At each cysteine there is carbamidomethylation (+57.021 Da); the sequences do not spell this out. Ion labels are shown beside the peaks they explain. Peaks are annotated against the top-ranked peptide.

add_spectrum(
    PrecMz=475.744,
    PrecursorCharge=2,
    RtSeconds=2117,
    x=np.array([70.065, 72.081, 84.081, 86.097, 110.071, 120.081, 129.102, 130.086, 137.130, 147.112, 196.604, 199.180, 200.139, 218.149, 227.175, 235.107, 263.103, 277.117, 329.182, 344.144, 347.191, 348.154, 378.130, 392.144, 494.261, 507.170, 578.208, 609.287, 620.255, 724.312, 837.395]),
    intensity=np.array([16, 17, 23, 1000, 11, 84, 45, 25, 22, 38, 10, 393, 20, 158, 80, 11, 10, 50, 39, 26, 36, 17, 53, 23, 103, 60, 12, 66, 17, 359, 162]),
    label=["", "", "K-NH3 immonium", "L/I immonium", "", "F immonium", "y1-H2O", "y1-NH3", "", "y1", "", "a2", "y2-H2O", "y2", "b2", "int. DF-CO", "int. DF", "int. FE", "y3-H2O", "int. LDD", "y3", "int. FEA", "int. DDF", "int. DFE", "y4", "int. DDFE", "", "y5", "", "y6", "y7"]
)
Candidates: {"ILDDFEAK": 0.99}
Modifications: none
Elemental formula: C43H67N9O15
Explained intensity: 97%
Bond coverage: 7 of 7
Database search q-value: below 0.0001
From protein: Glutamate decarboxylase (SMACR_01357, A0A8S8ZUT5)
Neutral mass: 949.473 Da

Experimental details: Organism of origin: Sordaria macrospora. Sample conditions: strain: R19027 (wild type); genotype: wild type; genome: PRJNA391581; material: mycelium; time: 7 days; medium: BMM liquid medium; method: trypsin digestion, pH 8. Protein cleavage by trypsin.